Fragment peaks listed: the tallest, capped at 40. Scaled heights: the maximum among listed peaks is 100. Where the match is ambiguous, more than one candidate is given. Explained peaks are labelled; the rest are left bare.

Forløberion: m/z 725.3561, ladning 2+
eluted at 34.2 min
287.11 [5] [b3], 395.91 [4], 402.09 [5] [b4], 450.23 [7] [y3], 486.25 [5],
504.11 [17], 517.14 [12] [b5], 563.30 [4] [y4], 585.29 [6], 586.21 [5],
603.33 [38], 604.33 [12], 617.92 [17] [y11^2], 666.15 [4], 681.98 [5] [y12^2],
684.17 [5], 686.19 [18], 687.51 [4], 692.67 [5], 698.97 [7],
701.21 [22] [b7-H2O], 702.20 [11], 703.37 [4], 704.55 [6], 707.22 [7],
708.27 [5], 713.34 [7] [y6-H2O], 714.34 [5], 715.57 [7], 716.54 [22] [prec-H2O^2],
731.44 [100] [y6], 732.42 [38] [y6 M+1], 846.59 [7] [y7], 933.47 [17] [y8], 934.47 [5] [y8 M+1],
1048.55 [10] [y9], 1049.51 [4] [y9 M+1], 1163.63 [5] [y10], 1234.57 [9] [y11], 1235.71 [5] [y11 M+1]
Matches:
* SQADDSDPALFRK (0.99)
Mods: none; Molecular formula: C61H96N18O23; Calculated monoisotopic mass: 1448.6896 Da; Backbone bonds with an ion: 9 of 12; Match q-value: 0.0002; Order taken from the database: P8-A9, F11-K13

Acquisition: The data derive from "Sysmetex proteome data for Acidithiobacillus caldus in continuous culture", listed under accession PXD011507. Species: Acidithiobacillus caldus. Sample details: strain: DSM 8584; genome: GCF_000175575.2; setting: axenic continuous culture, 38 °C; medium: Mackintosh basal salt medium with 5 mM potassium tetrathionate, pH 2.0. Cleaved with trypsin. Precursors were fragmented using CID; instrument: LTQ Orbitrap Elite. Expect fragment mass errors of up to 0.5 m/z.